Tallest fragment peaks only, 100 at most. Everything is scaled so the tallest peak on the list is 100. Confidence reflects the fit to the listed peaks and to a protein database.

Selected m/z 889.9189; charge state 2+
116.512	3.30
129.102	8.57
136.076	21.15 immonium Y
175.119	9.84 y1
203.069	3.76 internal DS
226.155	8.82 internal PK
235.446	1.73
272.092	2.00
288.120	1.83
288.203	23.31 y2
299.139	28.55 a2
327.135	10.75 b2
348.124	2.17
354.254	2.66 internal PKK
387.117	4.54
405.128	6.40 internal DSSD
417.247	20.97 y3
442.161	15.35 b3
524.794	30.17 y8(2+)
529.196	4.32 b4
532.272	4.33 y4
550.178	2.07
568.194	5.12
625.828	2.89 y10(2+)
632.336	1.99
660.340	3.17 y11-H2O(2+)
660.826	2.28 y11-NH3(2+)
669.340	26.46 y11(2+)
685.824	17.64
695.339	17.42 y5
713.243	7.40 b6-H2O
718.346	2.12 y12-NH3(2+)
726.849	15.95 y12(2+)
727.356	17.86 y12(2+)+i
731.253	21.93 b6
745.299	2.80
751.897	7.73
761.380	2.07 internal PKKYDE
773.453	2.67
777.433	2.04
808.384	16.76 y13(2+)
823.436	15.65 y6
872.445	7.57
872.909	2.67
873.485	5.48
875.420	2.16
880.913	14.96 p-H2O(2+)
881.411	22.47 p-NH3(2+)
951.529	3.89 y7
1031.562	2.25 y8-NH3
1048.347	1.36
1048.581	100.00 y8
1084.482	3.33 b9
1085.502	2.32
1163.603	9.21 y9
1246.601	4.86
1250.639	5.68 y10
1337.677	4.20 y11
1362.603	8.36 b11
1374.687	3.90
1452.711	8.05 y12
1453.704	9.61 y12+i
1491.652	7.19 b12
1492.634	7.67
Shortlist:
#1 YYDSSDPKKYDELR - 99%
Modifications: none | Monoisotopic mass: 1777.8159 Da | Mass error: +4.1 ppm | Backbone bonds with an ion: 13 of 13 | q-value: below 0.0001 | From protein: H+-transporting two-sector ATPase, A subunit (MMP0408, Q6M063) | Protein's organism: Methanococcus maripaludis | Neutral mass: 1777.823 Da

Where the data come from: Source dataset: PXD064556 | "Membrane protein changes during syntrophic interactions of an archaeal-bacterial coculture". Species in the dataset: Nitratidesulfovibrio vulgaris str. Hildenborough and Methanococcus maripaludis S2. The sample: treatment: monoculture; material: whole cells; medium: CCMA medium, anaerobic, 37 °C; time: stationary phase. Proteolysis was carried out with trypsin. The spectra come from Orbitrap Exploris 480, and fragmentation was by HCD.